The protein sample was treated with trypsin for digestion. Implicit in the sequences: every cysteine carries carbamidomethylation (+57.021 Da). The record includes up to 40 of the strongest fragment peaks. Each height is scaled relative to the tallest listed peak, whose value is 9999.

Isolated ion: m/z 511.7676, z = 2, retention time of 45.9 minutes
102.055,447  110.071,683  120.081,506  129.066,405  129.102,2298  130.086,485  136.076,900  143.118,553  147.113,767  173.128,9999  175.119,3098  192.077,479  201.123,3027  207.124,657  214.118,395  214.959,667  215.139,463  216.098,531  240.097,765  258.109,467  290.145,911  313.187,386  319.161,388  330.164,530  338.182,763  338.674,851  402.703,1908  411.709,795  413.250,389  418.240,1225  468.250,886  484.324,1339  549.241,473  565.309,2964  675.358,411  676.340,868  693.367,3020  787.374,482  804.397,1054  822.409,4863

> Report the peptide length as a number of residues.
Residues: 8.

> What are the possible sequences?
SLEQFKDR - high

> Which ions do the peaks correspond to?
102.06  imm E
120.08  imm F
173.13  a2
175.12  y1
201.12  b2
240.10  internal EQ-H2O
258.11  internal EQ
290.15  y2
330.16  b3
338.18  y5-H2O++
338.67  y5-NH3++
402.70  y6-H2O++
411.71  y6++
418.24  y3
468.25  y7++
565.31  y4
675.36  y5-H2O
676.34  y5-NH3
693.37  y5
804.40  y6-H2O
822.41  y6

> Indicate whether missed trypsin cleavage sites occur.
1 found, after K6.

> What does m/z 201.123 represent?
What appears at m/z 201.123 is b2, namely the first 2 residues (SL), charge 1+.

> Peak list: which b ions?
b2 and b3.

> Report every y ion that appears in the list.
y1, y2, y3, y4, y5, y6 and y7.